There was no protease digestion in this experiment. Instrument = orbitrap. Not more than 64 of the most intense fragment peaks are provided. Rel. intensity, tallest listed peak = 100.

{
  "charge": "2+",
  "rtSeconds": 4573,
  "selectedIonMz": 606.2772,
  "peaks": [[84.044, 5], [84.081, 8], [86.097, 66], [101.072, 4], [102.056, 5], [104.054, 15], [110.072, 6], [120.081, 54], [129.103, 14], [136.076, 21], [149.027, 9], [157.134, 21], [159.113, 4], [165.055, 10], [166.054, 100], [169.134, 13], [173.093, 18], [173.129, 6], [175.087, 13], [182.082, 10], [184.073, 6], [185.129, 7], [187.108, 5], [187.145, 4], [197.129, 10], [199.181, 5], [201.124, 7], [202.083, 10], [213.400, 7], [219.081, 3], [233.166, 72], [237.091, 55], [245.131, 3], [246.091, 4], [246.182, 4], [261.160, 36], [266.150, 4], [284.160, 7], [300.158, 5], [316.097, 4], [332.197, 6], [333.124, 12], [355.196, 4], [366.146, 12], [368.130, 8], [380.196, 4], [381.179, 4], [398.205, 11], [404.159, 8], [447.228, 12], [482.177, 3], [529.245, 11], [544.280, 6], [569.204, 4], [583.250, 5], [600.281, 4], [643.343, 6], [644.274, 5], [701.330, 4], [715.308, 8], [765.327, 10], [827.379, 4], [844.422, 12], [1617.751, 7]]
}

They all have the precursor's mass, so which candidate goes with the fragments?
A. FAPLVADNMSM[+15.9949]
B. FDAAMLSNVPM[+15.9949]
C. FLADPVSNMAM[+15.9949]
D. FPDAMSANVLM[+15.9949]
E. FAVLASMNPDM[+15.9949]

The answer is C. b and y ions matched: 1 for A, 1 for B, 12 for C, 2 for D and 1 for E.

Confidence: confident, 99%
Annotation:
86.097 imm(L/I)
102.056 y1-CH4SO
104.054 imm(M)
120.081 imm(F)
157.134 int(LA-CO)
159.113 int(VS-CO)
166.054 y1
169.134 int(PV-CO)
173.093 y2-CH4SO
184.073 int(SN-H2O)
185.129 int(LA)
187.108 int(VS)
197.129 int(PV)
202.083 int(SN)
219.081 y2-H2O
233.166 a2
237.091 y2
246.091 int(NM)
261.160 b2
266.150 int(PVS-H2O)
284.160 int(PVS)
300.158 int(LAD)
332.197 b3
333.124 int(SNM)
368.130 y3
398.205 int(PVSN)
404.159 int(SNMA)
447.228 b4
482.177 y4
529.245 int(PVSNM)
544.280 b5
569.204 y5
600.281 int(PVSNMA)
643.343 b6
701.330 y7-CH4SO
765.327 y7
844.422 b8